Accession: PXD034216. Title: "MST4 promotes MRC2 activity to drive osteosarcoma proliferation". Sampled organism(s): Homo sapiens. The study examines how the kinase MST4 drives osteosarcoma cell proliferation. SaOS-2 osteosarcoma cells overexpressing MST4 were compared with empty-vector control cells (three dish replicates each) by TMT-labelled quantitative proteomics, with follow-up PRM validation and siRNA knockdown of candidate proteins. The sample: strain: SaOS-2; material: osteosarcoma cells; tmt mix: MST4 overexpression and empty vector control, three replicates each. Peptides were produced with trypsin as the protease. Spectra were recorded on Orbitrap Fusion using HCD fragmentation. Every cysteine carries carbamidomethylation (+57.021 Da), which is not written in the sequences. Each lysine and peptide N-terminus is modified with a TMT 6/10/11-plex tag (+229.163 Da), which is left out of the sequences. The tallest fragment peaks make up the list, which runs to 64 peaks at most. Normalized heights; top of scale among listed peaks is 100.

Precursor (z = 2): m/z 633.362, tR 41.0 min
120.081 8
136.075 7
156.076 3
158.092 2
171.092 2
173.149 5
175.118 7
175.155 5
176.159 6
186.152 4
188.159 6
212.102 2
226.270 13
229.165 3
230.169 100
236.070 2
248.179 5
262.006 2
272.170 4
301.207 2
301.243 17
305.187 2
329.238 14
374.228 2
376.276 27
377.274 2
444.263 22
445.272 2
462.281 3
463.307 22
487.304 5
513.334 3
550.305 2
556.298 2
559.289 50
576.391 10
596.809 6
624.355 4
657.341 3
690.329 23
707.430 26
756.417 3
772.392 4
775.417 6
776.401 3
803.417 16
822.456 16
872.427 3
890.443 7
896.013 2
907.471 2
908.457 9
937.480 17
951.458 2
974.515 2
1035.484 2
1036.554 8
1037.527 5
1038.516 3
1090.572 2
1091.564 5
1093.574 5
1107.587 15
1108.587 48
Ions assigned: tag ion 230.169; b3 559.289; y1 376.276; y4 707.430; b4 690.329; b2 444.263; y2 463.307; y6 937.480; a1 301.243; b5 803.417; y5 822.456; b1 329.238; y3 576.391; b6 890.443; a5 775.417; precursor-H2O^2+ 624.355; b6-H2O 872.427
Leading candidate: VDDMLSK (prob. 0.99)
Modified residues: only the fixed ones | Monoisotopic mass: 1264.7103 Da | Share of listed intensity explained: 61% | Bonds covered: 6 of 6 | Protein's organism: Homo sapiens | Precursor neutral mass: 1264.709 Da